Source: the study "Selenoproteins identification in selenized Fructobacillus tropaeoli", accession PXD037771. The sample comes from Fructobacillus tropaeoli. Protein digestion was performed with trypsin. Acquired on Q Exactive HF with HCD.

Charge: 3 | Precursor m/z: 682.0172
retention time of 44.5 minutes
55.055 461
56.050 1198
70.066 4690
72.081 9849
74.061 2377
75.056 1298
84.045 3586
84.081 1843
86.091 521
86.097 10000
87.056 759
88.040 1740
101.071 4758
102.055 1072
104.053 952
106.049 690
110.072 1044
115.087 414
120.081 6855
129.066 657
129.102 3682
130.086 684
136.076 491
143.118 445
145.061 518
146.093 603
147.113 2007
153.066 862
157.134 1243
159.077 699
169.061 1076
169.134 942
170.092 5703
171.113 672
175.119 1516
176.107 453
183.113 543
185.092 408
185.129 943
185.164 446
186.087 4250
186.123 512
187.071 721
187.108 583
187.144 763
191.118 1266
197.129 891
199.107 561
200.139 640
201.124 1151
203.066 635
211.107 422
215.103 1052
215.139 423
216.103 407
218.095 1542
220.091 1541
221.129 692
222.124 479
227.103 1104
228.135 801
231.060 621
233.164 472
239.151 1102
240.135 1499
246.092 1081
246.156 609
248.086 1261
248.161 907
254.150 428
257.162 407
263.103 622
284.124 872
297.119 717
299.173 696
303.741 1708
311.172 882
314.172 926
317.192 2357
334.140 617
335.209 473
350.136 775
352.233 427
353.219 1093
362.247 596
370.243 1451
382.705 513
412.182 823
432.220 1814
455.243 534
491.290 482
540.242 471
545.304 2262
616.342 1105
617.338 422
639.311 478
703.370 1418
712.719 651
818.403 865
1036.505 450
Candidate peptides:
1. QKLPEGQQVAFDSAIDAAR, probability 99%
PTMs: none; Chemical formula: C88H142N26O30; Theoretical neutral mass: 2043.0385 Da; Mass error: -4.3 ppm; Explained intensity: 62%; Backbone bonds with an ion: 12 of 18; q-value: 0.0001; Protein match: Uncharacterized protein (FTRO_0010580, A0A3F3GW52); Residues: 216-234; Organism: Fructobacillus tropaeoli; Measured neutral mass: 2043.030 Da; Order not fixed by the main ion series: Q1-K2, P4-Q8, A10-F11
Peak labels: immonium P 70.066; immonium V 72.081; immonium E-H2O 84.045; immonium K-NH3 84.081; immonium L/I 86.097; immonium D 88.040; a1 101.071; immonium E 102.055; b2-H2O^2+ 120.081; internal VA-CO 143.118; internal AI-CO 157.134; internal SA 159.077; internal EG-H2O 169.061; internal VA 171.113; y1 175.119; internal AI 185.129; internal GQ 186.087; internal EG 187.071; internal PE-CO 199.107; internal QV-CO 200.139; internal DS 203.066; internal PE 227.103; internal QV 228.135; b2-H2O 239.151; b2-NH3 240.135; y2 246.156; b2 257.162; internal FD 263.103; internal PEG 284.124; internal QVA 299.173; y3 317.192; internal AFD 334.140; internal FDS 350.136; b3-H2O 352.233; b3-NH3 353.219; b3 370.243; internal PEGQ 412.182; y4 432.220; b8^2+ 455.243; internal PEGQQ 540.242; y5 545.304; y6 616.342; internal PEGQQV 639.311; y7 703.370; y8 818.403; y10 1036.505